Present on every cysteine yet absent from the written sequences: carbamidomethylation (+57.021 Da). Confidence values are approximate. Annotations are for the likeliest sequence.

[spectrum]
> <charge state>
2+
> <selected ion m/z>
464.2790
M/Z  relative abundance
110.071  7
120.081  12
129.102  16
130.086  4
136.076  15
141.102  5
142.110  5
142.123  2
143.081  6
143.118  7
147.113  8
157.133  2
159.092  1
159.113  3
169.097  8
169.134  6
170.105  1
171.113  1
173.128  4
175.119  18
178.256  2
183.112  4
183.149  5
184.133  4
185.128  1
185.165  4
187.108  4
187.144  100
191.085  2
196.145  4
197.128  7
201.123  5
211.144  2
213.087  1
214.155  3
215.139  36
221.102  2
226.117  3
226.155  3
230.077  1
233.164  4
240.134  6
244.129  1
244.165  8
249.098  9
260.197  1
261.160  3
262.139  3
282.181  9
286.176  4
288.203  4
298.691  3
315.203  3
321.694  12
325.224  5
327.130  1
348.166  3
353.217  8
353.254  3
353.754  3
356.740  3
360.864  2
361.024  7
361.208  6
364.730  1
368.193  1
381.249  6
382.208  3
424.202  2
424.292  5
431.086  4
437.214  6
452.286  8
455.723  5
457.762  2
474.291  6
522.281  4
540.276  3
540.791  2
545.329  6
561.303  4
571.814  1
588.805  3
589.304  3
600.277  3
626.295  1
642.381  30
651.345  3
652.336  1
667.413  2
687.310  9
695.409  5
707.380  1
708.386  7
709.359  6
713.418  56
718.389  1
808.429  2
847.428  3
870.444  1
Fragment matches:
- 147.11: y1
- 262.14: y2
- 361.21: y3
- 474.29: y4
- 545.33: y5
- 642.38: y6
- 321.69: y6++
- 713.42: y7
- 215.14: b2
- 286.18: b3
- 129.10: y1-H2O
- 130.09: y1-NH3
- 244.13: y2-H2O
- 695.41: y7-H2O
- 197.13: b2-H2O
- 187.14: a2
- 141.10: int(AP-CO)
- 157.13: int(IA-CO)
- 169.10: int(AP)
- 185.13: int(IA)
- 240.13: int(APA)
- 282.18: int(IAP)
- 353.22: int(IAPA)
- 381.25: int(PALV)
Candidate: TIAPALVS(fo)K, probable
Molecular formula: C42H74N10O13
Calculated mass: 926.5437 Da
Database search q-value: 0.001
Protein's organism: Homo sapiens

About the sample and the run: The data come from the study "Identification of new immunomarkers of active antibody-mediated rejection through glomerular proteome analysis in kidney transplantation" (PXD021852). Origin (species): Homo sapiens. Conditions of this sample: material: laser-microdissected glomeruli from FFPE kidney allograft biopsy. The digesting enzyme was trypsin. Note that the instrument was Orbitrap Fusion Lumos.